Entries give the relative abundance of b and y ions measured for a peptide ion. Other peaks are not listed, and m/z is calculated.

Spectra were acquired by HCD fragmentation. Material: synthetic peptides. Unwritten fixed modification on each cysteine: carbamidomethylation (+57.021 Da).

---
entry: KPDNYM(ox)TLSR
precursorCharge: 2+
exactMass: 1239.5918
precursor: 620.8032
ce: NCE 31
m_z: [175.119, 226.155, 262.151, 341.182, 375.235, 455.225, 476.283, 556.756, 618.288, 623.318, 786.381, 866.371, 900.424, 979.455, 1015.451, 1066.487, 1112.504]
intensity: [24, 34, 9, 18, 7, 2, 11, 86, 4, 14, 13, 4, 44, 4, 53, 2, 100]
ion: ["y1+", "b2+", "y2+", "b3+", "y3+", "b4+", "y4+", "y9++", "b5+", "y5+", "y6+", "b7+", "y7+", "b8+", "y8+", "b9+", "y9+"]

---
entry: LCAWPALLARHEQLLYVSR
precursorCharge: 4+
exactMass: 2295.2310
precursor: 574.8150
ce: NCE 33
m_z: [175.119, 262.151, 274.122, 345.159, 361.219, 516.270, 524.283, 531.238, 572.809, 589.341, 637.367, 646.014, 650.860, 651.367, 686.378, 699.328, 742.920, 750.451, 773.901, 799.462, 834.981, 878.509, 883.507, 976.547, 1007.552, 1144.611]
intensity: [6, 3, 15, 9, 7, 2, 23, 4, 2, 33, 15, 8, 2, 7, 18, 3, 26, 7, 4, 27, 22, 4, 100, 10, 1, 2]
ion: ["y1+", "y2+", "b2+", "b3+", "y3+", "b13+++", "y4+", "b4+", "y9++", "y15+++", "y5+", "b16+++", "y10++", "y16+++", "y11++", "b6+", "y12++", "y6+", "b13++", "y13++", "y14++", "y7+", "y15++", "y16++", "y8+", "y9+"]

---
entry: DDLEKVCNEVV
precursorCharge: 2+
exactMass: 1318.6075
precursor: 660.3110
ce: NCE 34
m_z: [118.086, 217.155, 231.061, 344.145, 473.188, 545.284, 552.237, 601.283, 700.351, 847.434, 860.382, 974.425, 976.477, 1103.467]
intensity: [92, 94, 100, 63, 56, 14, 41, 40, 63, 17, 46, 50, 16, 80]
ion: ["y1+", "y2+", "b2+", "b3+", "b4+", "y9++", "b9++", "b5+", "b6+", "y7+", "b7+", "b8+", "y8+", "b9+"]

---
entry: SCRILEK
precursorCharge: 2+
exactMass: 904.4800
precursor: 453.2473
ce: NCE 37
m_z: [147.113, 248.070, 259.131, 276.155, 389.239, 404.171, 409.731, 502.324, 517.255, 630.339, 658.425, 759.382, 818.455]
intensity: [81, 17, 5, 14, 5, 100, 5, 3, 62, 55, 7, 44, 7]
ion: ["y1+", "b2+", "b4++", "y2+", "y3+", "b3+", "y6++", "y4+", "b4+", "b5+", "y5+", "b6+", "y6+"]

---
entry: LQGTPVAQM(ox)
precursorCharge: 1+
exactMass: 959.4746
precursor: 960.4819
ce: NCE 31
m_z: [166.053, 242.150, 294.112, 299.171, 365.149, 400.219, 497.272, 561.270, 596.340, 662.318, 667.377, 719.339, 795.436]
intensity: [14, 13, 16, 6, 23, 11, 24, 100, 7, 5, 8, 5, 6]
ion: ["y1+", "b2+", "y2+", "b3+", "y3+", "b4+", "b5+", "y5+", "b6+", "y6+", "b7+", "y7+", "b8+"]

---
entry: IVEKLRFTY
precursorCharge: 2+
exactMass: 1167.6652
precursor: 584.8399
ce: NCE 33
m_z: [182.081, 213.160, 283.129, 342.202, 370.245, 414.242, 443.779, 478.764, 494.303, 528.298, 583.381, 586.298, 699.382, 739.482, 827.477, 886.551, 956.520, 987.599, 1055.588]
intensity: [7, 25, 4, 2, 1, 8, 2, 14, 2, 27, 2, 11, 29, 2, 35, 1, 100, 1, 20]
ion: ["y1+", "b2+", "y2+", "b3+", "b6++", "y6++", "b7++", "y7++", "b8++", "y8++", "b5+", "y4+", "y5+", "b6+", "y6+", "b7+", "y7+", "b8+", "y8+"]

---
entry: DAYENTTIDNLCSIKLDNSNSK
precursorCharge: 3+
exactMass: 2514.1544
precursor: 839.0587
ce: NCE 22
m_z: [350.135, 479.177, 633.311, 694.268, 746.875, 777.374, 804.388, 860.930, 911.454, 961.978, 1019.000, 1083.521, 1084.494]
intensity: [33, 22, 22, 11, 22, 33, 56, 56, 89, 67, 100, 89, 33]
ion: ["b3+", "b4+", "y11++", "b6+", "y13++", "y7+", "y14++", "y15++", "y16++", "y17++", "y18++", "y19++", "b19++"]

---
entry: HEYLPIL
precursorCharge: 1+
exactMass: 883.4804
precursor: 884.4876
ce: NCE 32
m_z: [245.186, 267.109, 342.239, 430.172, 455.323, 543.256, 640.309, 753.393]
intensity: [2, 63, 25, 100, 7, 73, 7, 8]
ion: ["y2+", "b2+", "y3+", "b3+", "y4+", "b4+", "b5+", "b6+"]